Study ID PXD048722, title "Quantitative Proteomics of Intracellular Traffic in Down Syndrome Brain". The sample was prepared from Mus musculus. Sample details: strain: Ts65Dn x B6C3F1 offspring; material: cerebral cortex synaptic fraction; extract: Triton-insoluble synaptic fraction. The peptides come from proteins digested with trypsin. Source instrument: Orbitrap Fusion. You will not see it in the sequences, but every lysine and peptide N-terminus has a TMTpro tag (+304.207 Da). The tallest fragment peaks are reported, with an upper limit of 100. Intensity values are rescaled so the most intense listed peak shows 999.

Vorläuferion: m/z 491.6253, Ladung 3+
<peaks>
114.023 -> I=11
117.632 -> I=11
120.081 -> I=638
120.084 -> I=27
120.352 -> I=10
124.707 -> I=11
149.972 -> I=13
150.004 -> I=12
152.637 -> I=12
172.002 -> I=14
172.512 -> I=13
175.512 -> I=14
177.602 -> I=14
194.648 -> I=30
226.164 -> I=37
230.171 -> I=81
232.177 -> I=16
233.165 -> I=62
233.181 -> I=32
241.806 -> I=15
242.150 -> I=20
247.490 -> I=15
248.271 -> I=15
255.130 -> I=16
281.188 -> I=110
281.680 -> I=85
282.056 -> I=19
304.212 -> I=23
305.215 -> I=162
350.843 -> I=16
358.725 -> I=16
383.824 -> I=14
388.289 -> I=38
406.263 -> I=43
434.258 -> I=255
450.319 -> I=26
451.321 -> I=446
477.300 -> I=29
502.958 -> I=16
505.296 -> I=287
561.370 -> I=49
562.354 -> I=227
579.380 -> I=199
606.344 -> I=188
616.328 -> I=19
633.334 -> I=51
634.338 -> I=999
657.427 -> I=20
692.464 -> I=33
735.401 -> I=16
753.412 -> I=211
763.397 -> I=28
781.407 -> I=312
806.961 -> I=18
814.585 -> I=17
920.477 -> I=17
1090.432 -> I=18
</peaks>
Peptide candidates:
  EAEFLQK (confidence 98%)
Molecular formula: C55[13C]14H111N11[15N]4O19
Precursor error: +0.6 ppm
Bonds covered: 6 of 6
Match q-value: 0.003
Order taken from the database: none
Explained peaks: 451.321 -> y1 | 226.164 -> y1^2 | 579.380 -> y2 | 692.464 -> y3 | 434.258 -> b1 | 505.296 -> b2 | 634.338 -> b3 | 781.407 -> b4 | 561.370 -> y2-H2O | 562.354 -> y2-NH3 | 281.680 -> y2-NH3^2 | 616.328 -> b3-H2O | 763.397 -> b4-H2O | 406.263 -> a1 | 477.300 -> a2 | 606.344 -> a3 | 753.412 -> a4 | 242.150 -> int LQ | 120.081 -> imm. F | 305.215 -> whole tag